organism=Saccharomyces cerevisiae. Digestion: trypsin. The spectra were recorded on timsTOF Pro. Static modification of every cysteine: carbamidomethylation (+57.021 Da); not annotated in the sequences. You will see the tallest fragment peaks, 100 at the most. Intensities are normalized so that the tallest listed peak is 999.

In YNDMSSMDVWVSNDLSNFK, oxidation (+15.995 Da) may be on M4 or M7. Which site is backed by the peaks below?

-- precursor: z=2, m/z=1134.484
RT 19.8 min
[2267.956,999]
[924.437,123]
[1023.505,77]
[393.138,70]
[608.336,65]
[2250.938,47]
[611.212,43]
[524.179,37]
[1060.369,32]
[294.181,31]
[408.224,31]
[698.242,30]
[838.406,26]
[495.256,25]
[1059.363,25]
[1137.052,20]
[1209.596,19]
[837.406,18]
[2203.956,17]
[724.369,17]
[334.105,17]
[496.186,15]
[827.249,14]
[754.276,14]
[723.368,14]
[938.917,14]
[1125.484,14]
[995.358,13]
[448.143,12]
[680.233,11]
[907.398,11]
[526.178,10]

A modification at M7 accounts for b_4 at 524.179, b_5 at 611.212 and b_6 at 698.242, whereas one at M4 does not. The site of modification is M7; the peptide is YNDMSSM[+15.9949]DVWVSNDLSNFK.

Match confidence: 99%
Ions assigned:
294.181: y_2
334.105: int(DMS)
393.138: b_3
408.224: y_3
495.256: y_4
496.186: a_4
524.179: b_4
608.336: y_5
611.212: b_5
680.233: b_6-H2O
698.242: b_6
723.368: y_6
837.406: y_7
924.437: y_8
1023.505: y_9
1059.363: b_9
1060.369: b_9 M+1
1125.484: prec-H2O++
1209.596: y_10
2267.956: prec